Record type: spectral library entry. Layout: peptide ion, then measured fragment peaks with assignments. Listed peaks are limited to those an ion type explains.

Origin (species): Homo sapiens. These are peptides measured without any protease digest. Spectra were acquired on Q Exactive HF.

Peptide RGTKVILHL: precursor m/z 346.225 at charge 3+
72.0810 79 imm. V
84.0810 42 imm. K-NH3
86.0970 100 imm. L/I
110.0720 90 imm. H
132.1020 11 y1
185.1650 12 VI-CO internal
197.1040 9 b2-NH3
213.1590 5 VI internal
214.1300 7 b2
251.1500 33 y2-H2O
269.1610 80 y2
287.1820 15 a3
297.1660 6 b3-H2O
298.1520 7 b3-NH3
315.1770 18 b3
364.2350 22 y3-H2O
382.2440 32 y3
426.2450 11 b4-NH3
443.2720 65 b4
495.3270 30 y4
514.3480 7 a5
542.3410 9 b5
594.3940 7 y5
Assignment confidence: 99%

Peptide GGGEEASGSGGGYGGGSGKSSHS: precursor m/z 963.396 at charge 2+
187.0720 28 GE internal
243.1090 23 y2
244.0930 10 GGE internal
301.1150 10 b4
330.1400 14 y3
412.1460 10 b5-H2O
417.1720 15 y4
501.1950 13 b6
588.2270 17 b7
803.3630 11 y9
860.3850 67 y10
1023.4440 17 y11
1080.4690 21 y12
1137.4850 31 y13
1194.5070 60 y14
1281.5420 36 y15
1320.5470 19 y16-H2O
1338.5699 89 y16
1407.5750 16 y17-H2O
1425.5909 100 y17
1496.6250 39 y18
Assignment confidence: 99%

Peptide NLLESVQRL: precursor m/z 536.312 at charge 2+
84.0450 11 imm. E-H2O
86.0970 88 imm. L/I
87.0560 3 a1
101.0720 8 imm. Q
102.0560 8 imm. E
132.1020 3 y1
187.1090 2 SV internal
200.1400 95 a2
215.1400 5 LE-CO internal
228.1350 37 b2
243.1350 7 LE internal
288.2040 3 y2
323.2090 3 b3-H2O
324.1920 4 b3-NH3
341.2190 21 b3
399.2360 3 y3-NH3
416.2620 6 y3
515.3300 7 y4
602.3630 43 y5
713.3930 10 y6-H2O
731.4070 88 y6
844.4910 100 y7
Assignment confidence: 99%